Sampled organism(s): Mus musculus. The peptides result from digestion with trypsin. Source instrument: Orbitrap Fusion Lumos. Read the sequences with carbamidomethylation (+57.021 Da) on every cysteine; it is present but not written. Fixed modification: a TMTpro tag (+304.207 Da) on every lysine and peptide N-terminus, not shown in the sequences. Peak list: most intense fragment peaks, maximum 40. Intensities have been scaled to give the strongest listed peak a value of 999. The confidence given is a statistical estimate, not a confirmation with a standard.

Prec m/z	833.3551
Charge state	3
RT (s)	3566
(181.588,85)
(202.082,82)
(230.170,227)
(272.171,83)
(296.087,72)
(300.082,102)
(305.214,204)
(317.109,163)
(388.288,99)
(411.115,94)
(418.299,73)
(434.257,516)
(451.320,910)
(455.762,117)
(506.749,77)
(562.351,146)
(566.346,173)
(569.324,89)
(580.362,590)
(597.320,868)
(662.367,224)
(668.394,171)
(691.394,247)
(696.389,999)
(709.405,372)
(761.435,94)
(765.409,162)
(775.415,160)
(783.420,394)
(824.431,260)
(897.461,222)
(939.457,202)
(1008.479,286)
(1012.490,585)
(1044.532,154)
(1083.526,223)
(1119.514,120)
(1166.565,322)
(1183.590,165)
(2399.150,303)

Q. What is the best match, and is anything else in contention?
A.
1. EYVSNDAT[Phospho]QS[Phospho]DDEEK: 99%

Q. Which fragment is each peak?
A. 696.389 (b3); 451.320 (y1); 597.320 (b2); 580.362 (y2); 1012.490 (b6); 434.257 (b1); 783.420 (b4); 709.405 (y3); 1166.565 (b8-H3PO4); 1008.479 (y6-H3PO4); 824.431 (y4); 691.394 (y3-H2O); 1083.526 (b7); 897.461 (b5); 305.214 (whole tag); 939.457 (y5); 668.394 (a3); 317.109 (int SND); 765.409 (b4-H2O); 562.351 (y2-H2O); 569.324 (a2); 202.082 (int SN)

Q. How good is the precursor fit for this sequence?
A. That is an error of +0.1 ppm, since the calculated m/z is 833.3550.

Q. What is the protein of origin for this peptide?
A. WD repeat-containing protein 44 (Wdr44, Q6NVE8), residues 396 to 410.

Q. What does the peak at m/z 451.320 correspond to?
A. The signal at m/z 451.320 corresponds to y1, namely the last residue (K), charge 1+.